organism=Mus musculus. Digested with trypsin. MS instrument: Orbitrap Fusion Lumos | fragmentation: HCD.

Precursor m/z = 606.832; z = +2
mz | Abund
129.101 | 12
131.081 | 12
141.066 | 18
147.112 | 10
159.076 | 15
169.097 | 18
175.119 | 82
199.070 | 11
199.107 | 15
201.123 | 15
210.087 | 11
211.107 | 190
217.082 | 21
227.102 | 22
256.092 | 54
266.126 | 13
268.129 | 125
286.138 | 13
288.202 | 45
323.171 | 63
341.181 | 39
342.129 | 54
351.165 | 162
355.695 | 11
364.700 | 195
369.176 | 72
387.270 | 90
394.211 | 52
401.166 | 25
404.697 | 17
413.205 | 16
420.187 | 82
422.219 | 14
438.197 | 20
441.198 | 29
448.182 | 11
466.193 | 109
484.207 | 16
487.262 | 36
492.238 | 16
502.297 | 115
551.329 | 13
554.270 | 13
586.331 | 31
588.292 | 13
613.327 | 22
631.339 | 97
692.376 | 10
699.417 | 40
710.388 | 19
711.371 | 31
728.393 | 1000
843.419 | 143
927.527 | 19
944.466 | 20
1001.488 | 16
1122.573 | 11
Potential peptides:
1. [+27.9949]-SGIDILVGTPGR, probability 0.25
2. S[+27.9949]GIDILVGTPGR, probability 0.10
Positional isomers that this scan does not fully resolve.
Precursor neutral mass: 1211.649 Da
Assigned peaks, taking the likeliest candidate: {"175.119": "y1", "268.129": "b3-H2O", "286.138": "b3", "401.166": "b4", "487.262": "y5", "586.331": "y6", "699.417": "y7", "927.527": "y9"}